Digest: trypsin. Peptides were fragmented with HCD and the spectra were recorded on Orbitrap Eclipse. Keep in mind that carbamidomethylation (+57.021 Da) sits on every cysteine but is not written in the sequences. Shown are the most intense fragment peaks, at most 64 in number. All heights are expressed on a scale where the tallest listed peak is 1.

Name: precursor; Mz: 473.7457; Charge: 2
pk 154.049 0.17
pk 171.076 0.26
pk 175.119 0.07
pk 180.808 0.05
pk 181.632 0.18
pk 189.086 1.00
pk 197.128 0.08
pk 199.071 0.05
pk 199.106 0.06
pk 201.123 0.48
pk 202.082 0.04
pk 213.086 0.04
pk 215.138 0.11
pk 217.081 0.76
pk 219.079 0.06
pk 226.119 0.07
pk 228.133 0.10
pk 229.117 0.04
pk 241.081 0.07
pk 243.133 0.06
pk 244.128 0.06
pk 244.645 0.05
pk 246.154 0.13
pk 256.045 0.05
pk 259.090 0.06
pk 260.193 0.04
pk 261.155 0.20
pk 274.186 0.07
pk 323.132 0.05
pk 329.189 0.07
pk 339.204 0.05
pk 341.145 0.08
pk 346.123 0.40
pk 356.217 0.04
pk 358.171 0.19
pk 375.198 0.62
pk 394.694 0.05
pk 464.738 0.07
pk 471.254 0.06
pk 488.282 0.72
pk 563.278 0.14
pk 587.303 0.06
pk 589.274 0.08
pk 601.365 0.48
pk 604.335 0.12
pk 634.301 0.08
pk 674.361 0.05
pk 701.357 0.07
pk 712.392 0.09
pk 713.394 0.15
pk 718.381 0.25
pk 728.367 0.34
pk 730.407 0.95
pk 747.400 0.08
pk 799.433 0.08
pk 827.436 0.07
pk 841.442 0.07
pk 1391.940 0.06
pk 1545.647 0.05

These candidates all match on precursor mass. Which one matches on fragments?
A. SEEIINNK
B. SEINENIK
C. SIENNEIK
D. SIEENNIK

Which one? A, SEEIINNK.

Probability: 0.99
Fragment annotation: a2 (189.086), y6 (730.407), b2 (217.081), y4 (488.282), y3 (375.198), y5 (601.365), b3 (346.123), y2 (261.155), y3-17 (358.171), internal EI-28 (215.138), internal IN (228.133), y6-18 (712.392), y7-18 (841.442), prec-18(2+) (464.738), internal EE-18 (241.081), y2-17 (244.128), y4-17 (471.254), internal EE (259.090), internal EI (243.133), y4(2+) (244.645), b2-18 (199.071), internal EII (356.217)